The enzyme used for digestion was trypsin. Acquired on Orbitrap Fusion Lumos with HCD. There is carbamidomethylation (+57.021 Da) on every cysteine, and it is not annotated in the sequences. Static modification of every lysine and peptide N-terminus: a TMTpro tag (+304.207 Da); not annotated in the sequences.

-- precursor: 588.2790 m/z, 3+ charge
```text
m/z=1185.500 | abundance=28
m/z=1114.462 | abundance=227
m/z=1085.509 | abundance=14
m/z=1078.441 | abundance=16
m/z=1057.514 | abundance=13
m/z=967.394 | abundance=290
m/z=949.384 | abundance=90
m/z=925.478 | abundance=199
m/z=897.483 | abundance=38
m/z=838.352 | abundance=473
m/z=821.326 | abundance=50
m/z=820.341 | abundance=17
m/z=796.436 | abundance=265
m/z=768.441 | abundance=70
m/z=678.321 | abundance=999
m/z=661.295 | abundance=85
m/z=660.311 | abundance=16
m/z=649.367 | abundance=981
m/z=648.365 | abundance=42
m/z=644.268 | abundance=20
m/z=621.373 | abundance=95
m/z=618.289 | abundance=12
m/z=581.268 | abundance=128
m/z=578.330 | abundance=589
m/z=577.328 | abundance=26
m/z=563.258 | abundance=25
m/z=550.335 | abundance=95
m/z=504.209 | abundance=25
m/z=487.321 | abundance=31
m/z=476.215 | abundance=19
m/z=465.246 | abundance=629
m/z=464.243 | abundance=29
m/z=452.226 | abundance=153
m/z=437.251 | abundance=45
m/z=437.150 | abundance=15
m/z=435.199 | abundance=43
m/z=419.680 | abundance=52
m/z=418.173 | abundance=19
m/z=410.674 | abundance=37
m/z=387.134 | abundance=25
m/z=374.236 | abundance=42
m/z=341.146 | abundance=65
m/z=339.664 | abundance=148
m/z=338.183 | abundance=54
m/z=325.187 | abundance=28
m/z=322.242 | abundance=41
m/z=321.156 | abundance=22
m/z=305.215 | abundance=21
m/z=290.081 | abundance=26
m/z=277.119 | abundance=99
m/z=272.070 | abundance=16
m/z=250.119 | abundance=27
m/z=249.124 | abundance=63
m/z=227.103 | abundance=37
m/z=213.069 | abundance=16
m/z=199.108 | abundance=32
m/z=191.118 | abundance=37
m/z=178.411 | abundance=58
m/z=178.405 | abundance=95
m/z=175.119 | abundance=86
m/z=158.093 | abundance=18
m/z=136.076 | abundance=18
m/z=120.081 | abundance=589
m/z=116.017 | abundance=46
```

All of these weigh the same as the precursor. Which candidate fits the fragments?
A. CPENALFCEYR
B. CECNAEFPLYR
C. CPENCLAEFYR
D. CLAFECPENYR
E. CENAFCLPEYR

Option D. Matches among the b and y ions: 3 for A, 3 for B, 3 for C, 17 for D and 3 for E.

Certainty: 0.99
What each peak is: 120.081 = F immonium, 136.076 = Y immonium, 158.093 = y1-17, 175.119 = y1, 199.108 = internal PE-28, 227.103 = internal PE, 249.124 = internal FE-28, 272.070 = internal EC-18, 277.119 = internal FE, 290.081 = internal EC, 305.215 = cleaved tag, 321.156 = y2-17, 338.183 = y2, 339.664 = y5(2+), 341.146 = internal PEN, 387.134 = internal ECP, 410.674 = y6-18(2+), 419.680 = y6(2+), 435.199 = y3-17, 437.150 = internal FEC, 437.251 = a1, 452.226 = y3, 465.246 = b1, 504.209 = internal PENY, 550.335 = a2, 563.258 = y4-18, 578.330 = b2, 581.268 = y4, 621.373 = a3, 649.367 = b3, 660.311 = y5-18, 661.295 = y5-17, 678.321 = y5, 768.441 = a4, 796.436 = b4, 820.341 = y6-18, 821.326 = y6-17, 838.352 = y6, 897.483 = a5, 925.478 = b5, 949.384 = y7-18, 967.394 = y7, 1057.514 = a6, 1085.509 = b6, 1114.462 = y8, 1185.500 = y9